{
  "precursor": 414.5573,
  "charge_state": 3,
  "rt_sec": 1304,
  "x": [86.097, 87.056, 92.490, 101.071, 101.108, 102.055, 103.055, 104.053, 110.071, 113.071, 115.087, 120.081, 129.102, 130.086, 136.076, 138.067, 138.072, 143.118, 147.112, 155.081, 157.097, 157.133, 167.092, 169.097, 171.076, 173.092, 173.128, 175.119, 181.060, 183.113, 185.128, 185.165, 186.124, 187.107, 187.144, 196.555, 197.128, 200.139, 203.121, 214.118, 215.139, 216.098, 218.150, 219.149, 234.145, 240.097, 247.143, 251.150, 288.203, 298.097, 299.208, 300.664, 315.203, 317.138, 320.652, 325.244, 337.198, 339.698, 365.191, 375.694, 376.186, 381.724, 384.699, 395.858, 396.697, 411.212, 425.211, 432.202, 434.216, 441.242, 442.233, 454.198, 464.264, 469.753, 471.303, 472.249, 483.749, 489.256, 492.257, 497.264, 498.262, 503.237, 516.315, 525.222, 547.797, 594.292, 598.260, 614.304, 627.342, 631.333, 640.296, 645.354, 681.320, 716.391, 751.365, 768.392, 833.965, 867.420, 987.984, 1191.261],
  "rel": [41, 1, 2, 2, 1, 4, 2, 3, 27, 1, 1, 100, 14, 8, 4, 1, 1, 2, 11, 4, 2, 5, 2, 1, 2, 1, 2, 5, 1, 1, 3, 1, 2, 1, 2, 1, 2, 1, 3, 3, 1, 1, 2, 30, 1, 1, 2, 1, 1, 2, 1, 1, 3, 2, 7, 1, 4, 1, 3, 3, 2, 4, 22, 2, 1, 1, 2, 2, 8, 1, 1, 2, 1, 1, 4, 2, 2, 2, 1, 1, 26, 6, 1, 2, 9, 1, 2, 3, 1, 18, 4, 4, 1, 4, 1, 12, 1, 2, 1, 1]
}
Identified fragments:
147.112,y1
218.150,y2
315.203,y3
471.303,y4
631.333,y5
768.392,y6
384.699,y6^2
441.242,y7^2
469.753,y8^2
498.262,y9^2
547.797,y10^2
247.143,b2
129.102,y1-H2O
130.086,y1-NH3
200.139,y2-H2O
614.304,y5-NH3
751.365,y6-NH3
376.186,y6-NH3^2
219.149,a2
157.097,VG internal
169.097,PA internal
214.118,VGG internal
251.150,IH internal
298.097,HC(+57.02) internal
317.138,C(+57.02)R internal
365.191,GGIH internal
454.198,HC(+57.02)R internal
86.097,imm. L/I
101.108,imm. K
110.071,imm. H
120.081,imm. F
Likeliest peptide: FVGGIHC(+57.02)RPAK
Assignment confidence: secure, 99%
Precursor mass error: +0.1 ppm | Matched intensity: 70% | Backbone bonds with an ion: 10 of 10 | Precursor neutral mass: 1240.650 Da | Residues the ladder does not order: none

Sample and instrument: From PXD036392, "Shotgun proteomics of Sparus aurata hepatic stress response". Source species: Sparus aurata. Sample conditions: material: liver; trial: net handling; time: 45 days. Digestion protease: trypsin. What were the spectra measured on? Q Exactive.